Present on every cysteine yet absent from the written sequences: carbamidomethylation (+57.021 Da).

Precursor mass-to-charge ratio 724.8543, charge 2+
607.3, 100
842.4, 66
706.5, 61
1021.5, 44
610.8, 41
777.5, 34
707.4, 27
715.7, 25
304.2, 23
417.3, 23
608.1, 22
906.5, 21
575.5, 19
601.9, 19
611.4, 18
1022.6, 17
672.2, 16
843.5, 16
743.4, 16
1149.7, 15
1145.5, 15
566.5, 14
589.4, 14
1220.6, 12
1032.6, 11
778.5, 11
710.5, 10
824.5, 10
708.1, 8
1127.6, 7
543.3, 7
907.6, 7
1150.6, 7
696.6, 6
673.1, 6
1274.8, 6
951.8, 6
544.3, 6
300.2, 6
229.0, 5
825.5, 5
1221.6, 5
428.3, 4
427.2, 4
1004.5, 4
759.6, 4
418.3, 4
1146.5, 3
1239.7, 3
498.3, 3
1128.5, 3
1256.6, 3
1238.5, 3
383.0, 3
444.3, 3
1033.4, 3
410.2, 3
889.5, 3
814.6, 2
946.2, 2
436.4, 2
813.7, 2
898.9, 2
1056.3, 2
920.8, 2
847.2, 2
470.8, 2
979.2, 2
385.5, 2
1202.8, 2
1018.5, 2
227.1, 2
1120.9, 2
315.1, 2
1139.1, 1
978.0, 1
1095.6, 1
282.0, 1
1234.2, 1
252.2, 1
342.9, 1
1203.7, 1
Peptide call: DLAQDEAVW[+3.9949]LER
Probability: 0.90
Chemical formula: C62H97N17O23 | Calculated monoisotopic mass: 1447.6943 Da | Error: -0.2 ppm | Backbone bonds with an ion: 9 of 11 | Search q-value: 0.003 | From protein: DNA-3-methyladenine glycosylase (MPG, P29372)
Explained peaks: 300.2: b3; 304.2: y2; 410.2: b4-18; 417.3: y3; 418.3: y3 M+1; 428.3: b4; 543.3: b5; 566.5: y9-18^2+; 575.5: y9^2+; 589.4: y4-18; 601.9: y10-18^2+; 607.3: y4; 610.8: y10^2+; 672.2: b6; 673.1: b6 M+1; 706.5: y5; 707.4: y5 M+1; 715.7: p-18^2+; 743.4: b7; 777.5: y6; 778.5: y6 M+1; 824.5: b8-18; 842.4: b8; 843.5: b8 M+1; 889.5: y7-17; 906.5: y7; 907.6: y7 M+1; 1021.5: y8; 1022.6: y8 M+1; 1032.6: b9; 1033.4: b9 M+1; 1127.6: b10-18; 1145.5: b10; 1146.5: b10 M+1; 1149.7: y9; 1150.6: y9 M+1; 1220.6: y10; 1221.6: y10 M+1; 1256.6: b11-18

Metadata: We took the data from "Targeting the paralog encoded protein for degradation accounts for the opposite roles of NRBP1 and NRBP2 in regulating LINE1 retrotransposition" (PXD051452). The sample analysed here came from Homo sapiens. Experimental condition: strain: MCF-7; material: cells; extract: immunoprecipitate, in-gel trypsin digest. The proteins underwent trypsin digestion. MS2 resolution: low (0.5 m/z tolerance).